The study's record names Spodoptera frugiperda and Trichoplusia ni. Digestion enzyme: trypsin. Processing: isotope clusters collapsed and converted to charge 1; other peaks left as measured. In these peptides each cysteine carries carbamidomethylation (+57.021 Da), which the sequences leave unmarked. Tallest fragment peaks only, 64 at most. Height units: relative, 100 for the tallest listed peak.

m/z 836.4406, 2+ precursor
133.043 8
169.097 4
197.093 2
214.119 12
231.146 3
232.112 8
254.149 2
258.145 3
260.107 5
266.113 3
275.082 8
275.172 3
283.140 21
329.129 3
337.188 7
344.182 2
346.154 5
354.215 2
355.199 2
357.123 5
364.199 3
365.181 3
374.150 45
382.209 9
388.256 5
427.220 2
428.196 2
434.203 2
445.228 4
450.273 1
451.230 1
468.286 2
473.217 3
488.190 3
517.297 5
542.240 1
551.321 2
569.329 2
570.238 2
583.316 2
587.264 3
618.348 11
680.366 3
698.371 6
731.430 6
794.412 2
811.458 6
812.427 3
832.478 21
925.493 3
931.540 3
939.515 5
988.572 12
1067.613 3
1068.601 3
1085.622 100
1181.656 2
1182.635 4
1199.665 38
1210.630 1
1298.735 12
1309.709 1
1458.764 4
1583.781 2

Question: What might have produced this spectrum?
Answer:
#1 VNCVNPGVTLTELQK - 99%

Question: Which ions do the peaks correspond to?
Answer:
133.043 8 C(cam) immonium
169.097 4 none
197.093 2 b2-NH3
214.119 12 b2
231.146 3 none
232.112 8 int. CV-CO
254.149 2 int. PGV
258.145 3 y2-NH3
260.107 5 int. CV
266.113 3 none
275.082 8 int. NC
275.172 3 y2
283.140 21 none
329.129 3 none
337.188 7 none
344.182 2 int. LTE
346.154 5 a3
354.215 2 none
355.199 2 int. PGVT
357.123 5 b3-NH3
364.199 3 none
365.181 3 none
374.150 45 b3
382.209 9 none
388.256 5 y3
427.220 2 none
428.196 2 none
434.203 2 none
445.228 4 int. TLTE
450.273 1 none
451.230 1 none
468.286 2 int. PGVTL
473.217 3 b4
488.190 3 int. NCVN
517.297 5 y4
542.240 1 none
551.321 2 none
569.329 2 int. PGVTLT
570.238 2 b5-NH3
583.316 2 none
587.264 3 b5
618.348 11 y5
680.366 3 none
698.371 6 none
731.430 6 y6
794.412 2 none
811.458 6 none
812.427 3 none
832.478 21 y7
925.493 3 none
931.540 3 y8
939.515 5 none
988.572 12 y9
1067.613 3 y10-H2O
1068.601 3 y10-NH3
1085.622 100 y10
1181.656 2 y11-H2O
1182.635 4 y11-NH3
1199.665 38 y11
1210.630 1 none
1298.735 12 y12
1309.709 1 none
1458.764 4 y13
1583.781 2 none

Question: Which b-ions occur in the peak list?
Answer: b2, b3, b4 and b5.

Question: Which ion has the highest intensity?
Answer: That peak, m/z 1085.622, is y10: the last 10 residues (PGVTLTELQK), charge 1+.